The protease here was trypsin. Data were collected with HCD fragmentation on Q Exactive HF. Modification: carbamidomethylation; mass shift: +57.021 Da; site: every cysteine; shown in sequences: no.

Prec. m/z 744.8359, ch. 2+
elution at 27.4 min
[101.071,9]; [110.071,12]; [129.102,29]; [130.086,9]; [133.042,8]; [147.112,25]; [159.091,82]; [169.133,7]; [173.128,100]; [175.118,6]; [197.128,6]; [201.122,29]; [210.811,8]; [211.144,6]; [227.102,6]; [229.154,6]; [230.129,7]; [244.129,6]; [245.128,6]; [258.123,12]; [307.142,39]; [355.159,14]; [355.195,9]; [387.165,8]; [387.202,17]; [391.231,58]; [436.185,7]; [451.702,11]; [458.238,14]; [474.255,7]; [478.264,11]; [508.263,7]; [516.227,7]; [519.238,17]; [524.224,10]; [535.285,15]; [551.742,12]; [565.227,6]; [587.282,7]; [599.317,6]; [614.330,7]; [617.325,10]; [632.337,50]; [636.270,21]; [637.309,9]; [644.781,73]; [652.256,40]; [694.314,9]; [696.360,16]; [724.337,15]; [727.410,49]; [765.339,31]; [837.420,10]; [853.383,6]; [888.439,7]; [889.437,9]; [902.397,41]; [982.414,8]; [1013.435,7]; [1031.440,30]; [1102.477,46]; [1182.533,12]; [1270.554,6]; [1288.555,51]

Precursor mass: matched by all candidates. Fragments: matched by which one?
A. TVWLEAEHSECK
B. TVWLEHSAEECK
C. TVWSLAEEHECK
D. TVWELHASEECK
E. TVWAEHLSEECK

E, sequence TVWAEHLSEECK. Ion types: b and y; matched: 11 for A, 13 for B, 11 for C, 14 for D and 22 for E.

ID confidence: 0.90
Ions assigned:
* 147.11 = y1
* 307.14 = y2
* 436.19 = y3
* 565.23 = y4
* 652.26 = y5
* 765.34 = y6
* 902.40 = y7
* 451.70 = y7(2+)
* 1031.44 = y8
* 516.23 = y8(2+)
* 1102.48 = y9
* 551.74 = y9(2+)
* 1288.56 = y10
* 644.78 = y10(2+)
* 694.31 = y11(2+)
* 201.12 = b2
* 387.20 = b3
* 458.24 = b4
* 587.28 = b5
* 724.34 = b6
* 837.42 = b7
* 1182.53 = b10
* 129.10 = y1-18
* 130.09 = y1-17
* 1013.44 = y8-18
* 1270.55 = y10-18
* 636.27 = y10-17(2+)
* 173.13 = a2
* 230.13 = internal WA-28
* 258.12 = internal WA
* 387.17 = internal WAE
* 524.22 = internal WAEH
* 110.07 = H immonium
* 133.04 = C(cam) immonium
* 159.09 = W immonium